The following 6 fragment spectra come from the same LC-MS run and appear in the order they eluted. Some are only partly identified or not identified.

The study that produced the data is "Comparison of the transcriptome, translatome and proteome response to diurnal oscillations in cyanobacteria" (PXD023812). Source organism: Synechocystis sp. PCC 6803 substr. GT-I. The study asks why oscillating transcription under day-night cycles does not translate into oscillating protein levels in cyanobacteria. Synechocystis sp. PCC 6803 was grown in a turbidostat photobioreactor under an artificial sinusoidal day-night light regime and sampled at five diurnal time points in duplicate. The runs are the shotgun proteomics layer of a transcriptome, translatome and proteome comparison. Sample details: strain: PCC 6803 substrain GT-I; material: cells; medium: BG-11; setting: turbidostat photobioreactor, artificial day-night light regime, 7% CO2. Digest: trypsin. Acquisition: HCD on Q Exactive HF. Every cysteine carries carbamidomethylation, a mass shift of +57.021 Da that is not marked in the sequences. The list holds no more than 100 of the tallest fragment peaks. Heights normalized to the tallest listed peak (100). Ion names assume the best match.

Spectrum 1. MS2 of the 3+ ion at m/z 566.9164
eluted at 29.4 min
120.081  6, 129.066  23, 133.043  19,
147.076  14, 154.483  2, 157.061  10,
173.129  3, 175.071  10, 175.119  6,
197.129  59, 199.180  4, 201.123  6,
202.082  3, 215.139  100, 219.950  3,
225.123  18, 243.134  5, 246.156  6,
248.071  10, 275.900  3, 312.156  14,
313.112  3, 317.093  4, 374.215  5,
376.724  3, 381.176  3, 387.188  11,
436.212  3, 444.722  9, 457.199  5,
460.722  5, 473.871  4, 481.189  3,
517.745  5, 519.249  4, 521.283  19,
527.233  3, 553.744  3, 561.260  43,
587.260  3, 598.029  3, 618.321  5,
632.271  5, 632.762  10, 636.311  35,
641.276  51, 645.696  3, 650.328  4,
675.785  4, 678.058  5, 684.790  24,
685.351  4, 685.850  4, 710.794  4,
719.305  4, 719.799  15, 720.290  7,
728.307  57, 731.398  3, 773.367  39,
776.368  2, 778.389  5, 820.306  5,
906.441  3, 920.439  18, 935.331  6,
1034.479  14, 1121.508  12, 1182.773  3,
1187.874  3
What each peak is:
y1	175.119
y2	246.156
y3	374.215
y4	521.283
y5	636.311
y6	773.367
y6++	387.188
y7	920.439
y7++	460.722
y8	1034.479
y8++	517.745
y9	1121.508
y9++	561.260
y10++	641.276
y11++	684.790
y12++	728.307
b2	243.134
y10-H2O++	632.271
y10-NH3++	632.762
y11-H2O++	675.785
y12-H2O++	719.305
y12-NH3++	719.799
b2-H2O	225.123
b3-H2O	312.156
a2	215.139
internal SS-CO	147.076
internal SS-H2O	157.061
internal IS-CO	173.129
internal SS	175.071
internal IS	201.123
internal SN	202.082
internal SC	248.071
imm. F	120.081
imm. C(cam)	133.043
Candidates:
- EISSCSNFHDFQAR with an M+1 precursor: firm, 99%
Formula: C71H104N22O25S | Theoretical neutral mass: 1696.7264 Da | Backbone bonds with an ion: 12 of 13 | From protein: Serine--tRNA ligase (serS, P73201) | Species: Synechocystis sp.

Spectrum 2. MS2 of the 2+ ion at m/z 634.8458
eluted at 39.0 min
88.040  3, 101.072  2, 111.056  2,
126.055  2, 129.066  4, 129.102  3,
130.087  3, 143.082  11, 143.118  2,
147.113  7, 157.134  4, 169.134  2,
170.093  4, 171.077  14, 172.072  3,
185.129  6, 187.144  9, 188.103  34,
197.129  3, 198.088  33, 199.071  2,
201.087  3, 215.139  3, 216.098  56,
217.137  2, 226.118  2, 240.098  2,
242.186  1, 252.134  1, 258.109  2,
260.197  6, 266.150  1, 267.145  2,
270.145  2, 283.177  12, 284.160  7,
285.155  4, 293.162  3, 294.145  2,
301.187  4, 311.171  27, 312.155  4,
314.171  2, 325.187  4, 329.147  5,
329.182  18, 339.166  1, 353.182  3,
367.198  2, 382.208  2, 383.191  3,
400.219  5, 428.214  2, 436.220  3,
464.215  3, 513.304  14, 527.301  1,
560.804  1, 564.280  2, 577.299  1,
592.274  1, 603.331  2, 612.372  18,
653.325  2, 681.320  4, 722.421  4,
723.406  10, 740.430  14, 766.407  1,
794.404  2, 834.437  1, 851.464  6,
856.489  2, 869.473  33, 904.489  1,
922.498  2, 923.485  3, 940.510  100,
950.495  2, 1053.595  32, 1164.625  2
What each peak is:
y1	147.113
y2	260.197
y5	513.304
y6	612.372
y7	740.430
y8	869.473
y9	940.510
y10	1053.595
y10++	527.301
b2	216.098
b3	329.182
b4	400.219
y1-H2O	129.102
y1-NH3	130.087
y2-H2O	242.186
y7-NH3	723.406
y8-H2O	851.464
y9-H2O	922.498
y9-NH3	923.485
b2-H2O	198.088
b2-NH3	199.071
b3-H2O	311.171
b3-NH3	312.155
b4-H2O	382.208
b4-NH3	383.191
a2	188.103
a3	301.187
internal IA-CO	157.134
internal IA	185.129
internal TI-CO	187.144
internal TI-H2O	197.129
internal AE	201.087
internal TI	215.139
internal EQ-H2O	240.098
internal EQ	258.109
internal IAE	314.171
internal AEQ	329.147
internal VN[Ammonia-loss]GV	353.182
internal N[Ammonia-loss]GVL	367.198
internal AEQV	428.214
imm. Q	101.072
Candidates:
- NTIAEQVN[Ammonia-loss]GVLK: fair, 70%

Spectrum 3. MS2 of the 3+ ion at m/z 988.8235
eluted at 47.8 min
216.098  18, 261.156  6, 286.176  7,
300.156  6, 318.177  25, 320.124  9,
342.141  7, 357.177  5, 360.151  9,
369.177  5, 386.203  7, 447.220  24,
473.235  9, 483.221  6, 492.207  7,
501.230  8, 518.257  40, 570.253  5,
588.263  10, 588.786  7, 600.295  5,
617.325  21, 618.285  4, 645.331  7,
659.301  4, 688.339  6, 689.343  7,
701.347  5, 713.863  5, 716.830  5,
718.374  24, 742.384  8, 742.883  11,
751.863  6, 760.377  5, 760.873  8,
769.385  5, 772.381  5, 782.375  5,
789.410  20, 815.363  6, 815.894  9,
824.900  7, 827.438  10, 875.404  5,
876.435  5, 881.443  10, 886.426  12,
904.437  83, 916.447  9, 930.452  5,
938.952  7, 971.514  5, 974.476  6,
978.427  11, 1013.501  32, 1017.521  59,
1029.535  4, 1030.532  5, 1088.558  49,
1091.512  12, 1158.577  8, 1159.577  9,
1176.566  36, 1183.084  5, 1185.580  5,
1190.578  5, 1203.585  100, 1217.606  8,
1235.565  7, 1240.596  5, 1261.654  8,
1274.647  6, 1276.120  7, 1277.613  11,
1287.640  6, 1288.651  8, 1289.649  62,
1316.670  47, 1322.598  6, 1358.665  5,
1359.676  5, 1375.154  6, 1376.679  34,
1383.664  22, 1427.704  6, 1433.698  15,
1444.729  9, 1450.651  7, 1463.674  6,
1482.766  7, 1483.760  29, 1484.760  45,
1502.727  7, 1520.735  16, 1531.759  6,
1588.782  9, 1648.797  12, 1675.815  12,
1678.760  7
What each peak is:
y2	261.156
y3	318.177
y4	447.220
y5	518.257
y6	617.325
y7	718.374
y8	789.410
y9	904.437
y10	1017.521
y11	1088.558
y12	1203.585
y13	1316.670
y14	1444.729
y15	1531.759
y16	1588.782
y17	1675.815
y23++	1183.084
y24++	1240.596
y25++	1276.120
y27++	1383.664
b3	286.176
b6	600.295
b8	827.438
b10	1013.501
b11	1176.566
b11++	588.786
b12	1289.649
b12++	645.331
b13	1376.679
b14	1433.698
b15	1520.735
b15++	760.873
b16	1648.797
b16++	824.900
b17++	881.443
b18++	938.952
b19++	974.476
y5-NH3	501.230
y7-NH3	701.347
y8-NH3	772.381
y8-H2O++	386.203
y9-H2O	886.426
y12-H2O	1185.580
y14-NH3	1427.704
y14-H2O++	713.863
y27-NH3++	1375.154
b13-H2O	1358.665
b15-H2O	1502.727
b15-H2O++	751.863
b16-H2O++	815.894
a12	1261.654
internal SQ	216.098
internal LDA	300.156
internal QLD	357.177
internal SGSQ	360.151
b13-H2O isotope	1359.676
Candidates:
- VVSQADARGEYLSGSQLDALS[Formyl]ATVAEGNK: good, 90%
Formula: C124H202N36O48 | Theoretical neutral mass: 2963.4472 Da | Backbone bonds with an ion: 24 of 28 | From protein: C-phycocyanin beta subunit (cpcB, Q54714) | Species: Synechocystis sp.

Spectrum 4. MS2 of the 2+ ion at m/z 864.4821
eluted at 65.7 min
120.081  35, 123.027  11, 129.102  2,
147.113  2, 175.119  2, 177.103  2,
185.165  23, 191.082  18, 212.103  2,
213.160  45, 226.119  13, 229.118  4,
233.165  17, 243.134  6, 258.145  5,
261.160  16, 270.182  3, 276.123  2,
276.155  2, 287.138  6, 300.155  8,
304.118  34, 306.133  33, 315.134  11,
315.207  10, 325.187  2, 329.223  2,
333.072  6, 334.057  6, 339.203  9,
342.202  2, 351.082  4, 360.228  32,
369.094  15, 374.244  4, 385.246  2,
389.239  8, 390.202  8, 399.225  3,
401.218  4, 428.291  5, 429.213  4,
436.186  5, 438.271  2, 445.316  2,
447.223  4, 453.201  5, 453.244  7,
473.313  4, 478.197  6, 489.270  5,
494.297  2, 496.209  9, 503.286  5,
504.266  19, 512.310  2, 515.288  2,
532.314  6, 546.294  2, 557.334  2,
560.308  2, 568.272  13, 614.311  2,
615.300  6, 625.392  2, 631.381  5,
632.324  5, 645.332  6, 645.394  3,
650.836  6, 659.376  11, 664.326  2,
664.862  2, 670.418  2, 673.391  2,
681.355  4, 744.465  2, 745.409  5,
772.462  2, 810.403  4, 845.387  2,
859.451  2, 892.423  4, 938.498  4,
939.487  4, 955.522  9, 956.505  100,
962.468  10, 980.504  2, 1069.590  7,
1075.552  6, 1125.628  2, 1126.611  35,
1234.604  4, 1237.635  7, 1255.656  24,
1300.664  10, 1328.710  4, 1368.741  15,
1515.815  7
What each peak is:
y1	147.113
y2	276.155
y3	389.239
y4	504.266
y5	632.324
y6	745.409
y7	859.451
y8	956.505
y9	1069.590
y10	1126.611
y11	1255.656
y12	1368.741
y13	1515.815
b2	213.160
b3	360.228
b4	473.313
b6	659.376
b7	772.462
y1-H2O	129.102
y2-H2O	258.145
y5-H2O	614.311
y5-NH3	615.300
y8-H2O	938.498
y8-NH3	939.487
y11-H2O	1237.635
a2	185.165
a4	445.316
a6	631.381
a7	744.465
internal PN	212.103
internal N[Deamidated]L	229.118
internal LF-CO	233.165
internal LE	243.134
internal LF	261.160
internal LEG	300.155
internal LPN	325.187
internal LFL	374.244
internal FLE	390.202
internal LPNL	438.271
internal FLEG	447.223
internal PNLQ	453.244
internal LFLE	503.286
internal PNLQN[Deamidated]	568.272
internal PNLQN[Deamidated]L	681.355
imm. F	120.081
Candidates:
- VLFLEGLPNLQN[Deamidated]LEK: firm, 98%
Formula: C80H130N18O24 | Theoretical neutral mass: 1726.9505 Da | Backbone bonds with an ion: 13 of 14 | From protein: Bacterioferritin BfrB (bfrB, P73287) | Species: Synechocystis sp.

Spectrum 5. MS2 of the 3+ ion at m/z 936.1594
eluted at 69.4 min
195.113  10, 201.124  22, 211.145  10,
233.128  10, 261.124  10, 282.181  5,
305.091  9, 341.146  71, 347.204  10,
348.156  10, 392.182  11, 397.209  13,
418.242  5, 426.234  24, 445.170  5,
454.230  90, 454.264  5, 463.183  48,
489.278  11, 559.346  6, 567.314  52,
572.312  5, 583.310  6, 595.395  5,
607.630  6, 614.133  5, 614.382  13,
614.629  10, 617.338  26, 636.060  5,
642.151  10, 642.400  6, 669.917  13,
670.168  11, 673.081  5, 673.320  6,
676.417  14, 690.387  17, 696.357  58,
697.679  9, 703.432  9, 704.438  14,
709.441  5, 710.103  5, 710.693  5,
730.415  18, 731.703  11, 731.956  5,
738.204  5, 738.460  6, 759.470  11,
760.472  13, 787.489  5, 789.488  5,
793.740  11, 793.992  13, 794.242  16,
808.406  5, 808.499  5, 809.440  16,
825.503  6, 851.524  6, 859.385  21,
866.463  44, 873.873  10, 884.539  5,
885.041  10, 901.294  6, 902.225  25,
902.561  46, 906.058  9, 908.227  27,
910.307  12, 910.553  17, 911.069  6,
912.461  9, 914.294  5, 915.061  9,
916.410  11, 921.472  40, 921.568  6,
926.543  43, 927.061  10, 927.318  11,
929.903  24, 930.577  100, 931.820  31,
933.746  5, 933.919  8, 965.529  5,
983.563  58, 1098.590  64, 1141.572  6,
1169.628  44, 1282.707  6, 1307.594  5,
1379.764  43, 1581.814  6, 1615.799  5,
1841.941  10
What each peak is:
y3	347.204
y4	418.242
y5	489.278
y6	617.338
y7	730.415
y9	926.543
y10	983.563
y11	1098.590
y12	1169.628
y13	1282.707
y14	1379.764
y14++	690.387
y16	1581.814
y18	1841.941
y18++	921.472
b4	341.146
b5	454.230
b6	567.314
b7	696.357
b8	809.440
b9	866.463
b10	965.529
y18-H2O++	912.461
a5	426.234
internal PL	211.145
internal PY-CO	233.128
internal PY	261.124
internal PLA	282.181
internal PYS	348.156
internal DPLA	397.209
internal PYSD	463.183
internal PYSDPL	673.320
Candidates:
- [Delta:H(2)C(2)]-AGADLIELGVPYSDPLADGPVIQAAATR: good, 90%
Theoretical neutral mass: 2805.4549 Da | Backbone bonds with an ion: 19 of 27 | From protein: Tryptophan synthase alpha chain (trpA, P77960) | Species: Synechocystis sp.

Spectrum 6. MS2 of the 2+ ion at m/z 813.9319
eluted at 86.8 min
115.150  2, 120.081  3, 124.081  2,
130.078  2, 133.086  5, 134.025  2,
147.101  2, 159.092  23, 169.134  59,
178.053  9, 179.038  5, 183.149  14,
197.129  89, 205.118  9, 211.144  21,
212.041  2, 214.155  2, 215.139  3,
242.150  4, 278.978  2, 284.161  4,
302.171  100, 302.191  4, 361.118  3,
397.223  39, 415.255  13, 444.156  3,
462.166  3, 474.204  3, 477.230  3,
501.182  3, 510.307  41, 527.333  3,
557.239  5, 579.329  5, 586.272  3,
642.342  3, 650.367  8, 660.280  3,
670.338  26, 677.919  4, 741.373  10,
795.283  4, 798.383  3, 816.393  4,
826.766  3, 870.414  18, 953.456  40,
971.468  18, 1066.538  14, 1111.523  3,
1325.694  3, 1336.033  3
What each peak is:
y2	205.118
y3	302.171
y4	415.255
b2	211.144
b3	397.223
b4	510.307
b5	670.338
b6	741.373
b7	870.414
b8	971.468
b11	1325.694
y3-H2O	284.161
b8-H2O	953.456
b9-H2O	1066.538
a2	183.149
a5	642.342
internal PV-CO	169.134
internal PV	197.129
internal LQ-CO	214.155
internal TL	215.139
internal LQ	242.150
internal CAE	361.118
internal CAET	462.166
internal LCAE	474.204
imm. W	159.092
Candidates:
- [Delta:H(2)C(2)]-ALWLCAETLQLPVS: good, 90%
Theoretical neutral mass: 1625.8487 Da | Backbone bonds with an ion: 10 of 13 | From protein: Renin-binding protein (slr1975, P74124) | Species: Synechocystis sp.